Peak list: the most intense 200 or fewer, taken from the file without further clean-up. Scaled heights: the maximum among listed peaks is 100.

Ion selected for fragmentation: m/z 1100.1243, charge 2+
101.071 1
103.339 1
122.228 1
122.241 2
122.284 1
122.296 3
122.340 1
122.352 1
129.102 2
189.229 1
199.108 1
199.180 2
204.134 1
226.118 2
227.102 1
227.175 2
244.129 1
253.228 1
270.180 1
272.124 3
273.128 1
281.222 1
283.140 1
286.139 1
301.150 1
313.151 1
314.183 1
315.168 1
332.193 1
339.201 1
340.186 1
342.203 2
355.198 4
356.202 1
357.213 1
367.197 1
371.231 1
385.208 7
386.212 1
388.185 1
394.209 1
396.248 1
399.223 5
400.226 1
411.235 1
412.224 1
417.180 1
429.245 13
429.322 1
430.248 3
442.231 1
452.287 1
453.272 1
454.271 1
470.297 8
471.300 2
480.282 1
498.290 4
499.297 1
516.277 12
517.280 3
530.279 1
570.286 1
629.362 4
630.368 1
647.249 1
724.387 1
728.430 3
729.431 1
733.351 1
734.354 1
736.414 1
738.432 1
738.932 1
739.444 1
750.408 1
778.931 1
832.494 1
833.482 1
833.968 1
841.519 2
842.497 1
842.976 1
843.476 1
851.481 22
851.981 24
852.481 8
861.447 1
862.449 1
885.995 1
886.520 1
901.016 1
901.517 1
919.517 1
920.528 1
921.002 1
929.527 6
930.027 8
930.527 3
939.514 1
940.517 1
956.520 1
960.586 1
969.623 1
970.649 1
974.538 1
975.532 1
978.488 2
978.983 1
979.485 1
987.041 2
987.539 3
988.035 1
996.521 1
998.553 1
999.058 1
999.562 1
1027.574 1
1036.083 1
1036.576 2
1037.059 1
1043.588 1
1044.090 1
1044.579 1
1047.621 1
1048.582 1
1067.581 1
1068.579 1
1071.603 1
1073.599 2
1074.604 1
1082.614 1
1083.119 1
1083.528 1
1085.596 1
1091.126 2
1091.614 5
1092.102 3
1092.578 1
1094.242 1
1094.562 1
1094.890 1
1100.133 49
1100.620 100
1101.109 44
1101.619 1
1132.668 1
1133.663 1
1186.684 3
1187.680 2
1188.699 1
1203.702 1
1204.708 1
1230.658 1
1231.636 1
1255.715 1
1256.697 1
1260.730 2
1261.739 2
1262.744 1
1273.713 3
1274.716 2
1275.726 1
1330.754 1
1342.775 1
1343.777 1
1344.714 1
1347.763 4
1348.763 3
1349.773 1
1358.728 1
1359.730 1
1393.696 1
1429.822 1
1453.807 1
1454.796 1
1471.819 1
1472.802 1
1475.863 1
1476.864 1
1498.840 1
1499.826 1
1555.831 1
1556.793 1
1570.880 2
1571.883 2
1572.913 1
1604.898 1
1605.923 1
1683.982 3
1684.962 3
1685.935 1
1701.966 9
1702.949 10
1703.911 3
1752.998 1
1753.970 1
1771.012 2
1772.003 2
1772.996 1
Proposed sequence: LLDGVPEKSGAYKLVISPQGK (99%)
Modified residues: none
Chemical formula: C100H167N25O30
Mass error: +1.4 ppm
Protein: Hyalurononglucosaminidase (Amuc_0052, B2ULA9)
Observed mass: 2198.234 Da
Peak annotations: 101.071 -> imm Q | 129.102 -> y1-H2O | 199.108 -> int. PE-CO | 199.180 -> a2 | 204.134 -> y2 | 226.118 -> int. PQ | 227.102 -> int. PE | 227.175 -> b2 | 272.124 -> int. DGV | 273.128 -> int. DGV 13C | 283.140 -> int. PQG | 286.139 -> int. LDG | 313.151 -> int. SPQ | 314.183 -> y3-H2O | 315.168 -> y3-NH3 | 332.193 -> y3 | 342.203 -> b3 | 355.198 -> int. PEK | 356.202 -> int. PEK 13C | 371.231 -> a4 | 385.208 -> int. LDGV | 386.212 -> int. LDGV 13C | 399.223 -> b4 | 400.226 -> b4 13C | 411.235 -> y4-H2O | 412.224 -> y4-NH3 | 429.245 -> y4 | 430.248 -> y4 13C | 442.231 -> int. PEKS | 470.297 -> a5 | 471.300 -> a5 13C | 480.282 -> b5-H2O | 498.290 -> b5 | 499.297 -> b5 13C | 516.277 -> y5 | 517.280 -> y5 13C | 570.286 -> int. PEKSGA | 629.362 -> y6 | 630.368 -> y6 13C | 724.387 -> b7 | 728.430 -> y7 | 729.431 -> y7 13C | 736.414 -> b14^2 | 738.432 -> y14^2 | 738.932 -> y14^2 13C | 833.482 -> b16-H2O^2 | 833.968 -> b16-NH3^2 | 841.519 -> y8 | 842.497 -> b16^2 | 842.976 -> y16-NH3^2 | 843.476 -> y16-NH3^2 13C | 851.481 -> y16^2 | 851.981 -> y16^2 13C | 852.481 -> y16^2 13C2 | 885.995 -> b17^2 | 901.016 -> y17^2 | 901.517 -> y17^2 13C | 921.002 -> y18-NH3^2 | 929.527 -> y18^2 | 930.027 -> y18^2 13C | 930.527 -> y18^2 13C2 | 939.514 -> b9 | 940.517 -> b9 13C | 969.623 -> y9 | 987.041 -> y19^2 | 987.539 -> y19^2 13C | 988.035 -> y19^2 13C2 | 996.521 -> b10 | 998.553 -> b19^2 | 999.058 -> b19^2 13C | 999.562 -> b19^2 13C2 | 1043.588 -> y20^2 | 1044.090 -> y20^2 13C | 1067.581 -> b11 | 1068.579 -> b11 13C | 1091.126 -> p-H2O^2 | 1091.614 -> p-NH3^2 | 1132.668 -> y10 | 1133.663 -> y10 13C | 1186.684 -> y11-NH3 | 1187.680 -> y11-NH3 13C | 1203.702 -> y11 | 1204.708 -> y11 13C | 1260.730 -> y12 | 1261.739 -> y12 13C | 1262.744 -> y12 13C2 | 1330.754 -> y13-NH3 | 1347.763 -> y13 | 1348.763 -> y13 13C | 1349.773 -> y13 13C2 | 1358.728 -> b13 | 1359.730 -> b13 13C | 1453.807 -> b14-H2O | 1454.796 -> b14-NH3 | 1471.819 -> b14 | 1475.863 -> y14 | 1476.864 -> y14 13C | 1570.880 -> b15 | 1571.883 -> b15 13C | 1604.898 -> y15 | 1683.982 -> b16 | 1701.966 -> y16 | 1752.998 -> b17-H2O | 1753.970 -> b17-NH3 | 1771.012 -> b17 | 1772.003 -> b17 13C | 1772.996 -> b17 13C2

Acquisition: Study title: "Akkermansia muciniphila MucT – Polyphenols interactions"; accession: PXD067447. Sampled organism(s): Akkermansia muciniphila ATCC BAA-835. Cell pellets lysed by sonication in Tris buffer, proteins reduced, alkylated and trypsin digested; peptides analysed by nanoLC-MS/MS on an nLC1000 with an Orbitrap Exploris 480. Experimental condition: strain: MucT (ATCC BAA-835); material: cells; medium: basal medium; treatment: vehicle control; time: 21 h. Digestion: trypsin. Measured on Orbitrap Exploris 480 (HCD).